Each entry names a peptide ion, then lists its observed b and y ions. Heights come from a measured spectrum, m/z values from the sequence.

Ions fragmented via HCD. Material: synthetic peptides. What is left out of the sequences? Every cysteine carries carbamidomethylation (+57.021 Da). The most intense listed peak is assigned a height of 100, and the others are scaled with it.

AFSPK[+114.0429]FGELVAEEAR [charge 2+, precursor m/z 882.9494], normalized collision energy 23
219.113	2	b2
246.156	2	y2
306.145	2	b3
375.199	2	y3
504.241	2	y4
575.278	6	y5
645.336	3	b5
674.347	3	y6
681.854	2	y11²⁺
730.381	100	y12²⁺
773.897	50	y13²⁺
787.431	3	y7
792.404	4	b6
847.431	1	y14²⁺
916.473	2	y8
973.495	11	y9
978.468	1	b8
1091.552	1	b9
1120.563	9	y10
1190.620	3	b10
1261.658	1	b11
1390.700	1	b12
1459.754	3	y12

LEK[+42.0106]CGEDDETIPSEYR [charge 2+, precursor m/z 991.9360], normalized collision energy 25
175.119	2	y1
338.182	4	y2
413.239	10	b3
554.257	2	y4
573.270	4	b4
651.310	100	y5
759.334	3	b6
764.394	6	y6
865.441	5	y7
870.873	12	y14²⁺
874.361	2	b7
989.388	2	b8
994.484	3	y8
1109.511	4	y9
1118.431	2	b9
1219.478	5	b10
1224.538	6	y10
1332.562	14	b11
1353.580	2	y11
1410.602	9	y12
1570.633	9	y13

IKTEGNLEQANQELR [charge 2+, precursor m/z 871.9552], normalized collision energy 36
175.119	35	y1
242.186	44	b2
288.203	53	y2
417.246	12	y3
659.347	16	y5
730.384	54	y6
815.413	18	y14²⁺
858.443	60	y7
987.485	70	y8
1100.569	56	y9
1214.612	26	y10
1271.634	89	y11
1400.676	51	y12
1501.724	100	y13

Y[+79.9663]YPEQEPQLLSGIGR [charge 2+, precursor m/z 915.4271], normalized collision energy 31
175.119	2	y1
232.140	8	y2
345.224	1	y3
402.246	7	y4
407.100	5	b2
470.782	6	y9²⁺
489.278	20	y5
599.333	1	y11²⁺
602.362	13	y6
633.196	3	b4
712.381	55	y13²⁺
715.446	7	y7
761.254	3	b5
793.912	4	y14²⁺
843.505	2	y8
890.297	5	b6
940.557	100	y9
1069.600	25	y10
1197.659	21	y11
1326.701	6	y12
1423.754	9	y13

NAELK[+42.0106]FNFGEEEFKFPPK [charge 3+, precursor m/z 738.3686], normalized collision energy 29
147.113	4	y1
186.087	57	b2
244.166	18	y2
315.130	43	b3
341.218	100	y3
428.214	11	b4
488.287	20	y4
598.320	4	b5
604.303	11	y10²⁺
677.838	16	y11²⁺
734.859	21	y12²⁺
763.450	6	y6
808.393	45	y13²⁺
892.493	6	y7
893.446	43	y14²⁺
949.988	35	y15²⁺
1014.509	16	y16²⁺
1021.535	12	y8
1207.599	27	y10
1354.668	6	y11
1468.711	5	y12
1615.779	6	y13

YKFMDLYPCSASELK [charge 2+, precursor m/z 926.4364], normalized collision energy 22
147.113	4	y1
260.197	9	y2
292.166	30	b2
439.234	11	b3
476.271	2	y4
547.309	2	y5
570.274	8	b4
634.341	2	y6
685.301	25	b5
780.857	2	y13²⁺
794.371	2	y7
798.385	26	b6
844.905	7	y14²⁺
853.384	2	b14²⁺
891.424	100	y8
961.449	65	b7
1054.487	35	y9
1167.571	20	y10
1282.598	12	y11
1305.564	2	b10
1413.639	9	y12
1560.707	17	y13
1592.676	1	b13

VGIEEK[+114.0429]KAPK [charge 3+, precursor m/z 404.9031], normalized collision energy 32
147.113	10	y1
157.097	10	b2
244.166	56	y2
315.203	21	y3
343.221	4	y5²⁺
407.743	6	y6²⁺
443.298	13	y4
472.264	34	y7²⁺
528.806	42	y8²⁺
533.798	2	b9²⁺
557.317	100	y9²⁺
685.436	14	y5
814.478	20	y6
943.521	32	y7

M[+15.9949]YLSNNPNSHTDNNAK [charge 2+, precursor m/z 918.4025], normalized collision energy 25
311.106	11	b2
332.193	5	y3
424.190	24	b3
446.236	13	y4
561.263	6	y5
662.310	9	y6
706.811	7	y13²⁺
739.308	13	b6
763.353	19	y14²⁺
799.369	9	y7
845.350	7	b15²⁺
886.401	100	y8
1097.497	29	y10
1211.540	13	y11
1325.583	5	y12
1412.615	15	y13

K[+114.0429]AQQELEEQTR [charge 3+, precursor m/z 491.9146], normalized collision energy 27
175.119	6	y1
267.138	1	y4²⁺
276.167	9	y2
285.653	3	b4²⁺
314.182	10	b2
350.175	13	b5²⁺
388.201	5	y6²⁺
404.225	16	y3
406.717	4	b6²⁺
442.241	14	b3
471.238	2	b7²⁺
533.268	51	y4
570.299	20	b4
662.310	100	y5
699.342	61	b5
775.394	35	y6
812.426	12	b6
904.437	7	y7
941.469	4	b7